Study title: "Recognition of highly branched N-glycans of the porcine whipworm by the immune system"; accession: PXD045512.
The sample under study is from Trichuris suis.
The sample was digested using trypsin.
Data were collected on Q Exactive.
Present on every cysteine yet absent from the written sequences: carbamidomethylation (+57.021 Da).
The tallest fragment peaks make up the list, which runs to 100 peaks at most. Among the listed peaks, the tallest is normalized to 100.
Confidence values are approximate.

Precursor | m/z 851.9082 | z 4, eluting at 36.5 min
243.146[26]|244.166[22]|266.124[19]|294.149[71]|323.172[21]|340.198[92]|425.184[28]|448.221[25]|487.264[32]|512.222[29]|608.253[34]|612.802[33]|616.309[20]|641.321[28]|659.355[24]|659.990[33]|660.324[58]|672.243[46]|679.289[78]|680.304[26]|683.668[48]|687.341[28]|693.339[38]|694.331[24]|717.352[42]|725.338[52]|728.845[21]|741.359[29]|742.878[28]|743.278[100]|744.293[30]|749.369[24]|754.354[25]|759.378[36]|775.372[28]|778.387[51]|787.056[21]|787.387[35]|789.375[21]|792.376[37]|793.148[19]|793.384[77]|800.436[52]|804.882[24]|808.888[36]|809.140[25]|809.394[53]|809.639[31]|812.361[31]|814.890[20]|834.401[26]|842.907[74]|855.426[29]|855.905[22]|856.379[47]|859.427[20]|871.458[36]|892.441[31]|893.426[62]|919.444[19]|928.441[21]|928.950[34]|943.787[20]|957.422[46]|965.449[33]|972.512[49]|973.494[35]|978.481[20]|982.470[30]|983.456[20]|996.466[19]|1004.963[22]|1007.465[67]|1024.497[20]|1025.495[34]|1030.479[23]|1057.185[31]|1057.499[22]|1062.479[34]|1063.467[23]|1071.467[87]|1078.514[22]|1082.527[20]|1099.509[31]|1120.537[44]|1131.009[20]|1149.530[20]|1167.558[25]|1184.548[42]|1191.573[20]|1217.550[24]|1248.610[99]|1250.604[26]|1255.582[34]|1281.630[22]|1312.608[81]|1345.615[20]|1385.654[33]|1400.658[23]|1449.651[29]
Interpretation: TAPNKFEALATHDTMVEVHGALNTIACSMM(ox)K
Confidence in the match: likely
Close rivals: TAPNKFEALATHDTMVEVHGALNTIACSM(ox)MK (long shot)
The fragments leave the site open.
Precursor neutral mass: 3403.604 Da
Assignments (top candidate): y2 = 294.15, y3 = 425.18, y4 = 512.22, y5 = 672.24, y6 = 743.28, y7 = 856.38, y8 = 957.42, y9 = 1071.47, y10 = 1184.55, y11 = 1255.58, y12 = 1312.61, y13 = 1449.65, y13^2 = 725.34, y18^2 = 1004.96, y19^2 = 1062.48, y20^2 = 1131.01, y20^3 = 754.35, y29^4 = 808.89, b6 = 659.36, b8 = 859.43, b9 = 972.51, b12^2 = 641.32, b14^2 = 749.37, b15^2 = 814.89, b17^2 = 928.95, b18^2 = 978.48, b20^3 = 717.35, b22^2 = 1167.56, y4-CH4SO = 448.22, y5-CH4SO = 608.25, y6-CH4SO = 679.29, y7-CH4SO = 792.38, y8-CH4SO = 893.43, y9-CH4SO = 1007.47, y12-CH4SO = 1248.61, y13-CH4SO^2 = 693.34, y18-NH3^2 = 996.47, y19-CH4SO^2 = 1030.48, b16-H2O^2 = 855.43, b16-NH3^2 = 855.91, int. HGA = 266.12, int. PNK = 340.20, int. PNKF = 487.26, int. PNKFE = 616.31, int. PNKFEA = 687.34, y29^4 iso1 = 809.14, y29^4 iso2 = 809.39, y29^4 iso3 = 809.64